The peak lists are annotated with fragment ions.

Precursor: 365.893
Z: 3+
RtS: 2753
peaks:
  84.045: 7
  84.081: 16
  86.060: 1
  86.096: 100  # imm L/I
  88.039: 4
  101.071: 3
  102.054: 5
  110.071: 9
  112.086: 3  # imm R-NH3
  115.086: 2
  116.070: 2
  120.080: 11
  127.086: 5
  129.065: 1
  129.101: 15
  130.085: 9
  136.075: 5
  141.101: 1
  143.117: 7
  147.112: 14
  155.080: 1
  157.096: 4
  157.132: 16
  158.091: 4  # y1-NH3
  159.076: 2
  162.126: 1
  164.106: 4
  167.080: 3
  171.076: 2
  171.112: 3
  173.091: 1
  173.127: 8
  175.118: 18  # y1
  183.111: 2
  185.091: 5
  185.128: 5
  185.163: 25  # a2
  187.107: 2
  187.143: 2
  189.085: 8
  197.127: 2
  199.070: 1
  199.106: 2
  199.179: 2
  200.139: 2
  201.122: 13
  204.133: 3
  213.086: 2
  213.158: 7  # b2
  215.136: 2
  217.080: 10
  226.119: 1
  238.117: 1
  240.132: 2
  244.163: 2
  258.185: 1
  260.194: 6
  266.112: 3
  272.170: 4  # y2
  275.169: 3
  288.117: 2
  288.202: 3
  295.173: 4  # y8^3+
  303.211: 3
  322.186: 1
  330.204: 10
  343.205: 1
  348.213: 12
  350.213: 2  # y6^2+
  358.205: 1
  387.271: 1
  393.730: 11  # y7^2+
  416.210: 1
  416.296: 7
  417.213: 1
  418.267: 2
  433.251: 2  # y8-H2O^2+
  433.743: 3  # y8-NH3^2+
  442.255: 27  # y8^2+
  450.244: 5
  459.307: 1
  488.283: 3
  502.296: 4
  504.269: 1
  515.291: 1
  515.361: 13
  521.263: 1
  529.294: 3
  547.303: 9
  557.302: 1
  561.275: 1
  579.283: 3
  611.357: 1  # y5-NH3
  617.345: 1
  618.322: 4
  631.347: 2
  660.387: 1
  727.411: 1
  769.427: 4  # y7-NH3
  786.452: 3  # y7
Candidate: LVPSATVRPR, high, 95%
Modified residues: none
Molecular formula: C48H86N16O13
Monoisotopic mass: 1094.6560 Da
Matched intensity: 39%
Cleavages seen: 5 of 9
Protein match: Alanine--tRNA ligase, mitochondrial (Aars2, Q14CH7)
Protein positions: 53-62
Organism: Mus musculus
Neutral mass: 1094.657 Da
Order not fixed by the main ion series: L1-V2, A5-R8

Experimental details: The sample was taken from Mus musculus. The proteins underwent trypsin digestion. Fragmentation by HCD; spectra measured on Q Exactive.